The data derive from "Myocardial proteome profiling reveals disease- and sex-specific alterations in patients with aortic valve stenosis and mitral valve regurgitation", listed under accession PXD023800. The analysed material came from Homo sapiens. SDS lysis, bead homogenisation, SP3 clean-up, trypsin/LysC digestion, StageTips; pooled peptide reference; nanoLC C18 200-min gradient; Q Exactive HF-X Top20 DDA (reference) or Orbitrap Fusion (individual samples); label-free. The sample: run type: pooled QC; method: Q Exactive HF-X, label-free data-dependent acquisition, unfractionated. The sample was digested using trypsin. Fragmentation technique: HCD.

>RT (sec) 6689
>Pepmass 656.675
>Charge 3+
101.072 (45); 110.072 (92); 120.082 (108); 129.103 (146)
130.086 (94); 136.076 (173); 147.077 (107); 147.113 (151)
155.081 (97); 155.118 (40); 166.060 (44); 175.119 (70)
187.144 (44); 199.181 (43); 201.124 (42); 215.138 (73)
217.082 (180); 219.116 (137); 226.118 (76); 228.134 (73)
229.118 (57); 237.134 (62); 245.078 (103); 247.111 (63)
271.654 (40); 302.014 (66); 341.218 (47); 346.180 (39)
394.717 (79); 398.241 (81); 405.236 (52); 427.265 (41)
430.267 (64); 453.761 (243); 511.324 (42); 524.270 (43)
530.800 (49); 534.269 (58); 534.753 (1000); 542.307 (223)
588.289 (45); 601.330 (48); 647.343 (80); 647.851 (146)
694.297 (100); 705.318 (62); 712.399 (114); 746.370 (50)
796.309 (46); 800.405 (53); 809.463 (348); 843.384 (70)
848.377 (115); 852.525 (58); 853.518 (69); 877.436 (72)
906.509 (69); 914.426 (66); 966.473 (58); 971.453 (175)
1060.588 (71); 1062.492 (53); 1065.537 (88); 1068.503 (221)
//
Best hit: LTPGPGPQC[Carbamidomethyl]PGPPGLPAQAR
Estimated confidence: 0.90
Elemental formula: C86H138N26O25S
Explained intensity: 26%
Bond coverage: 8 of 19
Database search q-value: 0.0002
Source protein: Myosin light chain kinase 3 (MYLK3, Q32MK0)
Protein positions: 304-323
Measured neutral mass: 1967.003 Da
Order not shown by the fragments: L1-T2, P3-G4, P5-C9, P10-G11, G14-L15, P16-A19
Fragment matches: imm(Q) = 101.072, y1 = 175.119, a2 = 187.144, b2 = 215.138, y5 2+ = 271.654, y8 2+ = 405.236, y9 2+ = 453.761, y11 2+ = 530.800, PGPGPQ internal = 534.269, y5 = 542.307, y7 = 712.399, y16 2+ = 800.405, y8 = 809.463, y18 2+ = 877.436, y9 = 906.509, y11 = 1060.588, b11 = 1062.492